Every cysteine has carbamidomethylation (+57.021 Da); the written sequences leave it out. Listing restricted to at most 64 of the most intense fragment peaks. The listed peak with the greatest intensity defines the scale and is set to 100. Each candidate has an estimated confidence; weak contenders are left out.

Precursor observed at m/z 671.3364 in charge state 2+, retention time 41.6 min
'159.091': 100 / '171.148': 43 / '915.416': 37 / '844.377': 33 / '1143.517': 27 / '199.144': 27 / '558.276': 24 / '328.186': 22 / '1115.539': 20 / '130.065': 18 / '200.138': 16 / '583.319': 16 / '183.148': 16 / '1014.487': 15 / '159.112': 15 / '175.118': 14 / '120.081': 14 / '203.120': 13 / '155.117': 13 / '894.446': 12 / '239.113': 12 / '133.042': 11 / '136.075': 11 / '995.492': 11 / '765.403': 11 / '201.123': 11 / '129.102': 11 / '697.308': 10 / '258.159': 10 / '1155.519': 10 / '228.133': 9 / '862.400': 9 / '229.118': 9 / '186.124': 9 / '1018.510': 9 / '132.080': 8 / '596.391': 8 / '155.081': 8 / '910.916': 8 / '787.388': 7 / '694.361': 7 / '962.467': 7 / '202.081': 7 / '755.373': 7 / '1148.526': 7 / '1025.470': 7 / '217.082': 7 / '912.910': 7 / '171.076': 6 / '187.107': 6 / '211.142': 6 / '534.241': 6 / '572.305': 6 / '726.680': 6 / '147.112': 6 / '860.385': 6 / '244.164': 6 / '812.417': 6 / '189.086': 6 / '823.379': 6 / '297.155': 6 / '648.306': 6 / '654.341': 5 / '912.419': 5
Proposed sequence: VVEVAFYNMNR 99%
PTMs: none
Formula: C60H92N16O17S
Monoisotopic mass: 1340.6547 Da
Matched intensity: 31%
Bond coverage: 7 of 10
Protein: SEC7 domain-containing protein (agef-1, G5EFH7)
Residues: 971-981
Protein's organism: Caenorhabditis elegans
Residues whose order the peaks leave open: N8-N10
Peak identities:
imm. F 120.081
imm. Y 136.075
a2 171.148
y1 175.118
b2 199.144
b3 328.186
y4 534.241
y5 697.308
y6 844.377
y7 915.416
y8 1014.487
y9 1143.517

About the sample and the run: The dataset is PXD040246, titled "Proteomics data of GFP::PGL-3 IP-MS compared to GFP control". Derived from Caenorhabditis elegans. Conditions of this sample: material: embryos; treatment: heat stress (26 °C); extract: GFP-Trap immunoprecipitation. Peptides were generated by digestion with trypsin. Peptides were fragmented with HCD and the spectra were recorded on Orbitrap Exploris 480.